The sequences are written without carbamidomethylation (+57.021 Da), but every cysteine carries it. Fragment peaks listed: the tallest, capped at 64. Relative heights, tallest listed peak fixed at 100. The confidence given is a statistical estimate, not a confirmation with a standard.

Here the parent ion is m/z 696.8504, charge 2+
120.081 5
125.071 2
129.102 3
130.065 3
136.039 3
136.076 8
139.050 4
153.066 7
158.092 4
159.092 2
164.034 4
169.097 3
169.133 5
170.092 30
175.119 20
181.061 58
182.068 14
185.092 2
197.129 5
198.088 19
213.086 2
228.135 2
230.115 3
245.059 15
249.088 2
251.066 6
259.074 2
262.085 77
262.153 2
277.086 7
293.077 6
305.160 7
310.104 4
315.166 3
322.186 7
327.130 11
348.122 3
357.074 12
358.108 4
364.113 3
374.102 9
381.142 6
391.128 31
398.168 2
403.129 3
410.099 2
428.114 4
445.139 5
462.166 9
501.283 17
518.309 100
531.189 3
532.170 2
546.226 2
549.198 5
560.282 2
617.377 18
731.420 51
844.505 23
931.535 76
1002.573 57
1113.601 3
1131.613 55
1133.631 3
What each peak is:
175.119: y1 +R
322.186: y2 +F
518.309: y4 +PV
617.377: y5 +V
731.420: y6 +N
844.505: y7 +L
931.535: y8 +S
1002.573: y9 +A
1131.613: y10 +E
262.085: b2 +NM[+15.9949]
391.128: b3 +E
462.166: b4 +A
549.198: b5 +S
158.092: y1-NH3
305.160: y2-NH3
501.283: y4-NH3
1113.601: y10-H2O
198.088: b2-CH4SO
245.059: b2-NH3
327.130: b3-CH4SO
374.102: b3-NH3
398.168: b4-CH4SO
445.139: b4-NH3
531.189: b5-H2O
532.170: b5-NH3
169.133: internal VP-CO
197.129: internal VP
228.135: internal LN
249.088: internal M[+15.9949]E-CO
259.074: internal M[+15.9949]E-H2O
277.086: internal M[+15.9949]E
315.166: internal SLN
348.122: internal M[+15.9949]EA
120.081: immonium F
Candidate sequences:
  NM[+15.9949]EASLNVPVFR, 0.99
Modified residues: oxidation on M2 | Formula: C60H97N17O19S | Theoretical neutral mass: 1391.6867 Da | Bonds covered: 9 of 11 | Neutral mass: 1391.686 Da | Order not shown by the fragments: N1-M2, P9-V10

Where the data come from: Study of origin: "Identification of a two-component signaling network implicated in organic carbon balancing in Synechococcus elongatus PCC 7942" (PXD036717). Sample organism: Synechococcus elongatus PCC 7942 = FACHB-805. Recorded for this sample: strain: PCC 7942; material: cells; genotype: sucrose export strain (CscB-SPS); extract: streptavidin-enriched biotinylated proteins; comparison: CikB-APEX2 bait versus parent strain without fusion. Protease for the digest: trypsin. Acquisition instrument: Q Exactive. The peak lists were processed by MaxQuant, which moves fragments of known charge to their 1+ m/z.